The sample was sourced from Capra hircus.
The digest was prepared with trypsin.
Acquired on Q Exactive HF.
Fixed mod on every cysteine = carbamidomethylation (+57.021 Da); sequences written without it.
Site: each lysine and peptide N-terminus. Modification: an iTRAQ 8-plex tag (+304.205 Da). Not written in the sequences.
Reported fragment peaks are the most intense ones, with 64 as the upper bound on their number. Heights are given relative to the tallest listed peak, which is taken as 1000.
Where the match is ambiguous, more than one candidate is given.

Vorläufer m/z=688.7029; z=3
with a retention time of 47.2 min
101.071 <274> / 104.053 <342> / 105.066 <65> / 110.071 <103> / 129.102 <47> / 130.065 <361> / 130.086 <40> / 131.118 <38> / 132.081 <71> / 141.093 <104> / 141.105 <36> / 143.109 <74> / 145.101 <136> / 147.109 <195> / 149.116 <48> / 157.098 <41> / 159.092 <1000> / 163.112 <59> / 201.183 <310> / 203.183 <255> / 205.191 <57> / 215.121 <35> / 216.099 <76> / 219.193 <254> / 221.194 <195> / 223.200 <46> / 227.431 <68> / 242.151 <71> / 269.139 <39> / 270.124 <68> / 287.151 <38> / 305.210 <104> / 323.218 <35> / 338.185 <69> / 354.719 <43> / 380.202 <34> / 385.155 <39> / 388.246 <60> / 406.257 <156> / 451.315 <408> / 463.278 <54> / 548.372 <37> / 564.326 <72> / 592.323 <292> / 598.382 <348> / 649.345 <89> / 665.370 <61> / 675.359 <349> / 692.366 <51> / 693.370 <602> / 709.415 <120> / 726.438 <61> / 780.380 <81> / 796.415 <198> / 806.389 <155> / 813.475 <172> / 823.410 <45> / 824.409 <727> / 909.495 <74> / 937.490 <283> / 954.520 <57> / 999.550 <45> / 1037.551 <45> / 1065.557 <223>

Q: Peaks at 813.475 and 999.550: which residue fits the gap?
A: The gap is 186.075, which matches tryptophan (W), residue mass 186.079.

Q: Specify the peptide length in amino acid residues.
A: 12 residues in total.

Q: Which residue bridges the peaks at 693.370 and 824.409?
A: The interval measures 131.039 and matches methionine (M), residue mass 131.040.

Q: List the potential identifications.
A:
* TGETMIQWSQFK (99%)

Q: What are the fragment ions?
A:
mz,ion
159.09,imm. W
824.41,b5
693.37,b4
451.32,y1
675.36,b4-H2O
598.38,y2
104.05,imm. M
592.32,b3
937.49,b6
101.07,imm. Q
1065.56,b7
796.42,a5
813.48,y4
406.26,b1
806.39,b5-H2O
709.42,y3-NH3
305.21,whole tag
909.50,a6
564.33,a3
242.15,internal IQ
726.44,y3
665.37,a4
463.28,b2
1037.55,a7
999.55,y5